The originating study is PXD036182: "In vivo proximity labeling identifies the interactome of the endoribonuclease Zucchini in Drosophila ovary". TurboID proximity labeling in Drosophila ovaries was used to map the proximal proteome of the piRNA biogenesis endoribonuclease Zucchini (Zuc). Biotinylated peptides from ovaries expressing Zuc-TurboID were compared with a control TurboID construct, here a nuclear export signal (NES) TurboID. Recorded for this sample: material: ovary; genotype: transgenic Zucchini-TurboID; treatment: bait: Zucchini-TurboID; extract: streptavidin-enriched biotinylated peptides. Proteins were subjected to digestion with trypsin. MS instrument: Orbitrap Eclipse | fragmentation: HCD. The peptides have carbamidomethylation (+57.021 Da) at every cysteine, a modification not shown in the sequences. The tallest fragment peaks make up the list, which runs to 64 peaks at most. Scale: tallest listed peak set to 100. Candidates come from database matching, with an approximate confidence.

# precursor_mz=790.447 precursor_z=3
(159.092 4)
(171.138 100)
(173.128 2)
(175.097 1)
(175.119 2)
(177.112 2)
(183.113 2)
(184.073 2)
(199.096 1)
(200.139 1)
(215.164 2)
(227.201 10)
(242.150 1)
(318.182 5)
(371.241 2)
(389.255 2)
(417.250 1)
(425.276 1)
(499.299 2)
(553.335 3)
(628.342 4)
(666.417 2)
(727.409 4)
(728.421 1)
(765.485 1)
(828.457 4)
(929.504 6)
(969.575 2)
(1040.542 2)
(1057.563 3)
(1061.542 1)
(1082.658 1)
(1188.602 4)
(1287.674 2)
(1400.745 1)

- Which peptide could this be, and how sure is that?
  IGFVPTILQIVMQTTVEQPVR
Reliability: 0.99

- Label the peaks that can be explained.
  175.119: y(1), 318.182: b(3), 371.241: y(3), 389.255: a(4), 417.250: b(4), 425.276: internal-PTIL, 499.299: y(4), 553.335: internal-PTILQ, 628.342: y(5), 666.417: internal-PTILQI, 727.409: y(6), 828.457: y(7), 929.504: y(8), 969.575: b(9), 1040.542: y(9)-NH3, 1057.563: y(9), 1082.658: b(10), 1188.602: y(10), 1287.674: y(11), 1400.745: y(12)

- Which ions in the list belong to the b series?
  b3, b4, b9 and b10.

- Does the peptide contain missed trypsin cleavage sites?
  No missed cleavages.

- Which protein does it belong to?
  GH01576p (msk, Q86NK4), residues 35 to 55.

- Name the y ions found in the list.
  y1, y3, y4, y5, y6, y7, y8, y9, y10, y11 and y12.